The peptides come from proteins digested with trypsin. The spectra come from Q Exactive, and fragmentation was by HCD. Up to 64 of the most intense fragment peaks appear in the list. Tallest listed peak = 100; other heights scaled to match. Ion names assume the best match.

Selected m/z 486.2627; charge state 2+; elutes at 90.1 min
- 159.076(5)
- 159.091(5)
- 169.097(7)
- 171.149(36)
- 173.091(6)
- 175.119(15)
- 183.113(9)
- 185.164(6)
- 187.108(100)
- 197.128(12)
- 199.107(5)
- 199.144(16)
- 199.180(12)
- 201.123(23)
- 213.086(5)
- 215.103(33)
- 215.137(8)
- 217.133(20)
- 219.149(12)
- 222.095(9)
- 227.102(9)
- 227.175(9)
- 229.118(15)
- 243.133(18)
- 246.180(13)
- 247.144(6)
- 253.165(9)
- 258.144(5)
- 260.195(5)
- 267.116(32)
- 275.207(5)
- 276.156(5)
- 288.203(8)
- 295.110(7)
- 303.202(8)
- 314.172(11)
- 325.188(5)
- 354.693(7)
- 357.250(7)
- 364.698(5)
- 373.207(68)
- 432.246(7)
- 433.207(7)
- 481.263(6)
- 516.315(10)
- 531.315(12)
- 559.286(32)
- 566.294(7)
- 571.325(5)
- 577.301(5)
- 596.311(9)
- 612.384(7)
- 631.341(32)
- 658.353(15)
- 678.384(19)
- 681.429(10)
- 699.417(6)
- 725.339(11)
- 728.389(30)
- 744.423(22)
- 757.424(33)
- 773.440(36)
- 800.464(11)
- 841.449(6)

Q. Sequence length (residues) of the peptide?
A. 8 amino acid residues.

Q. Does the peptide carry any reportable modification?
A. No, there is none to report.

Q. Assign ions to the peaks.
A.
276.156  y2 +EK
373.207  y3 +P
559.286  y4 +W
658.353  y5 +V
757.424  y6 +V
215.103  b2 +DV
314.172  b3 +V
258.144  y2-H2O
187.108  a2
159.091  immonium W

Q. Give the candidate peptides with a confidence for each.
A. DVVVWPEK
Confidence: secure
Probable second peptide in the scan: MYFVADVK [z=2] - y2 246.180, b2 295.110, y4 432.246, y5 531.315, y6 678.384, y7 841.449